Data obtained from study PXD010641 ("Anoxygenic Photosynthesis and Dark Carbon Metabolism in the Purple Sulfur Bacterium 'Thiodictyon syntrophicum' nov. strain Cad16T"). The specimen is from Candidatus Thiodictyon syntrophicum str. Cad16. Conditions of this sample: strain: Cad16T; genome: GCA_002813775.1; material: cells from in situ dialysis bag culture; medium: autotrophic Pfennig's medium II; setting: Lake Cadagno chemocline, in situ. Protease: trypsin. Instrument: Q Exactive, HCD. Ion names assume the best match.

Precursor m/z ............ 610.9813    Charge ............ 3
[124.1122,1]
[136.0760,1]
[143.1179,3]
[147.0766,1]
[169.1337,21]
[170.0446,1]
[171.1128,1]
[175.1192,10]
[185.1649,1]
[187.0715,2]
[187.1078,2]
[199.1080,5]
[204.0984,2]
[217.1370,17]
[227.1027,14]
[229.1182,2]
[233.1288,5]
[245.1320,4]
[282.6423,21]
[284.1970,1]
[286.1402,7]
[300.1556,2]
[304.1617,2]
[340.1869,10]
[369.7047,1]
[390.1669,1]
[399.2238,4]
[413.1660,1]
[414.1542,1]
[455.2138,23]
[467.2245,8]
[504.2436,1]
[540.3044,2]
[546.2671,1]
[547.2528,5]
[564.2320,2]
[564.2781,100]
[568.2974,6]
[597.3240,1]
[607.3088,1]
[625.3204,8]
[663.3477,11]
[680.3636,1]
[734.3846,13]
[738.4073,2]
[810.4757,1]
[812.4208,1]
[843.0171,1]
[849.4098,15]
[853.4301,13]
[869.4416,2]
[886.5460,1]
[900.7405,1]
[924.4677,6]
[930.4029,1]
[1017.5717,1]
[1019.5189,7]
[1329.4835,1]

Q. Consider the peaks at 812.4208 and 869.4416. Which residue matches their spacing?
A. The gap amounts to 57.0208; the matching residue is glycine (G) at residue mass 57.0215.

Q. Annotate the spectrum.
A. 175.1192 (y1); 304.1617 (y2); 467.2245 (y3); 564.2781 (y4); 282.6423 (y4²⁺); 663.3477 (y5); 734.3846 (y6); 849.4098 (y7); 1019.5189 (y9); 245.1320 (b2); 812.4208 (b7); 869.4416 (b8); 546.2671 (y4-H2O); 547.2528 (y4-NH3); 217.1370 (a2); 143.1179 (internal LG-CO); 171.1128 (internal LG); 187.0715 (internal DA); 199.1080 (internal PE-CO); 227.1027 (internal PE); 229.1182 (internal LD); 284.1970 (internal LGL); 286.1402 (internal DLG); 300.1556 (internal LDA); 340.1869 (internal PEL); 390.1669 (internal PYE); 399.2238 (internal LDLG); 455.2138 (internal PELD); 568.2974 (internal PELDL); 625.3204 (internal PELDLG); 136.0760 (immonium Y)

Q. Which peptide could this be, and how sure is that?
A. LMPELDLGLDAVPYER
Confidence: very strong, 99%

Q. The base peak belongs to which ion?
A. The signal at m/z 564.2781 corresponds to y4, namely the last 4 residues (PYER), charge 1+.